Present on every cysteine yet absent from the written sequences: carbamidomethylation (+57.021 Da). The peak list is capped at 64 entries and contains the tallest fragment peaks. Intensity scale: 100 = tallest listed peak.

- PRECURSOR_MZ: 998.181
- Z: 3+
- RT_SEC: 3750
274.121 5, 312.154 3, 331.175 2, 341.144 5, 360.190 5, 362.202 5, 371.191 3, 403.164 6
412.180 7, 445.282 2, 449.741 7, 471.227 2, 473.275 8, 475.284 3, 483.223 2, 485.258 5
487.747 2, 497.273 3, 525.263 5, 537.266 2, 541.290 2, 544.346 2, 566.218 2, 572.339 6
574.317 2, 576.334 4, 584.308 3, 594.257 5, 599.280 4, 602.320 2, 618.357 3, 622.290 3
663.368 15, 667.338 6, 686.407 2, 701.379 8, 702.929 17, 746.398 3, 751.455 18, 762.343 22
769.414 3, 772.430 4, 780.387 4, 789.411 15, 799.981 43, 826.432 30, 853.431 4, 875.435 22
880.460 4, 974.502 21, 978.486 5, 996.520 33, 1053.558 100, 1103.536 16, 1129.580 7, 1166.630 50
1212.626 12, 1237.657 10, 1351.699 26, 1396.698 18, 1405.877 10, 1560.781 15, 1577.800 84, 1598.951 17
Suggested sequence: LCEPVYLVEIQAPENALGGIYSTLNTK, almost certain, 99%
Modifications: only the fixed ones; Monoisotopic mass: 2991.5263 Da; Share of listed intensity explained: 69%; Bond coverage: 18 of 26; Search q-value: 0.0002; Protein: Elongation factor Tu, chloroplastic (PPAR00522_LOCUS3207, A0A6U0UDS7); Location: 727-753; Residues the ladder does not order: L1-C2, P4-V5, I10-A12, P13-E14, G19-I20, N25-K27
Peak identities: {"b(2)": 274.121, "int PEN": 341.144, "int PVY": 360.190, "y(3)": 362.202, "int EIQ": 371.191, "b(3)": 403.164, "int APEN": 412.180, "int PVYL": 473.275, "y(4)": 475.284, "int PENAL": 525.263, "int PVYLV": 572.339, "y(5)": 576.334, "b(5)": 599.280, "y(6)": 663.368, "b(6)": 762.343, "y(15)²⁺": 789.411, "y(7)": 826.432, "b(7)": 875.435, "y(17)-NH3²⁺": 880.460, "b(8)": 974.502, "y(9)": 996.520, "y(10)": 1053.558, "b(9)": 1103.536, "y(11)": 1166.630, "y(12)": 1237.657, "y(13)": 1351.699, "y(15)-NH3": 1560.781, "y(15)": 1577.800}

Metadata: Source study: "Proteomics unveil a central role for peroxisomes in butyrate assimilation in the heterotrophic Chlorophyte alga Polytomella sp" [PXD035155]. Sample from Polytomella sp. SAG 198.80. Experimental condition: strain: SAG 198.80; material: cells; medium: HBP medium with butyrate (1 gC/L); time: exponential growth phase. The proteins had been digested by trypsin. The experiment used Q Exactive HF as its mass spectrometer.